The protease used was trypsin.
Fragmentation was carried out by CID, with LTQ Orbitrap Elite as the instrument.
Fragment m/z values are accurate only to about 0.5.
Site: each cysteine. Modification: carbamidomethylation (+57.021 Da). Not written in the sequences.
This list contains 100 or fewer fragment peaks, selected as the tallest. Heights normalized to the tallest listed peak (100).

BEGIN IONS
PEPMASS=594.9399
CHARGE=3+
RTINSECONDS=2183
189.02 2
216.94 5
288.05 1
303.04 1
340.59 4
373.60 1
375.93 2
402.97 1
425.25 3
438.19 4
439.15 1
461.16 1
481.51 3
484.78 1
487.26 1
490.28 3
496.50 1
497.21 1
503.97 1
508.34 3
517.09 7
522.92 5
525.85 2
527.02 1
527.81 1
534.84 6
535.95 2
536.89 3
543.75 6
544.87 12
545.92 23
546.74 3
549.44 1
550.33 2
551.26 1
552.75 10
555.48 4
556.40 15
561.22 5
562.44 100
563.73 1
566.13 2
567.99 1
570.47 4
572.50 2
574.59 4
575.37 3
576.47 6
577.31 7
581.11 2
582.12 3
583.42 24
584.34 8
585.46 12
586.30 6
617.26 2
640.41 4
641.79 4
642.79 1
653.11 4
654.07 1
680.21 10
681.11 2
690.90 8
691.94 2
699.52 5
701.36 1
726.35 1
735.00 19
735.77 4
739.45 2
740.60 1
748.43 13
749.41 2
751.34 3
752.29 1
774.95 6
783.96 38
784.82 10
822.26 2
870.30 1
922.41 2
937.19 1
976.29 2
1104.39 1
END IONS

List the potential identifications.
SEADTLPRS(ph)GEQERK
Confidence: fairly high
Other possibilities: SEADT(ph)LPRSGEQERK (very low)

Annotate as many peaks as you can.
{"534.84": "y9-H3PO4 2+", "562.44": "parent-H3PO4 3+", "617.26": "b6", "640.41": "y10 2+", "641.79": "y11-H3PO4 2+", "690.90": "y11 2+", "699.52": "y12-H3PO4 2+", "735.00": "y13-H3PO4 2+", "748.43": "y12 2+", "783.96": "y13 2+"}

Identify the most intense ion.
You are looking at parent-H3PO4 3+ at m/z 562.44, which corresponds to the whole peptide after loss of phosphoric acid.

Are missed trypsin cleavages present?
missed=2; after R8 and R14.

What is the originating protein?
Hepatic and glial cell adhesion molecule (Hepacam, Q640R3), residues 293 to 307.